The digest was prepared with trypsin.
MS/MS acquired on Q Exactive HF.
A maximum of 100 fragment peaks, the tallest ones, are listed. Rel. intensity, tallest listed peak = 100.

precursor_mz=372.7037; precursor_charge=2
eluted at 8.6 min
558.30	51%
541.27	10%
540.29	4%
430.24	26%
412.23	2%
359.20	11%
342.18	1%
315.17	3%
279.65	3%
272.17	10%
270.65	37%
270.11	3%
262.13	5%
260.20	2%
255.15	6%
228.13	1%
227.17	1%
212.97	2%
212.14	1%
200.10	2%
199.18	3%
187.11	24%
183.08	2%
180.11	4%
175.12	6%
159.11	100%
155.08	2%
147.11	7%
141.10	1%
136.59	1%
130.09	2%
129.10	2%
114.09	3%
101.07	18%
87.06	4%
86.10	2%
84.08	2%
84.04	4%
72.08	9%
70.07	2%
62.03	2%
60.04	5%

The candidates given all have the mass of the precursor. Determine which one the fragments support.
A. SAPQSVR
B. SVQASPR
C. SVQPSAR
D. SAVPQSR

B, which is SVQASPR. b and y ions matched to peaks: 1 for A, 8 for B, 6 for C and 1 for D.

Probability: 0.99
Peak labels: y1 +R = 175.12; y2 +P = 272.17; y3 +S = 359.20; y4 +A = 430.24; y5 +Q = 558.30; y5²⁺ = 279.65; b2 +SV = 187.11; b3 +Q = 315.17; y2-NH3 = 255.15; y3-NH3 = 342.18; y4-H2O = 412.23; y5-H2O = 540.29; y5-NH3 = 541.27; y5-H2O²⁺ = 270.65; a1 = 60.04; a2 = 159.11; int QA = 200.10; int VQ = 228.13; imm. P = 70.07; imm. V = 72.08; imm. Q-NH3 = 84.04; imm. Q = 101.07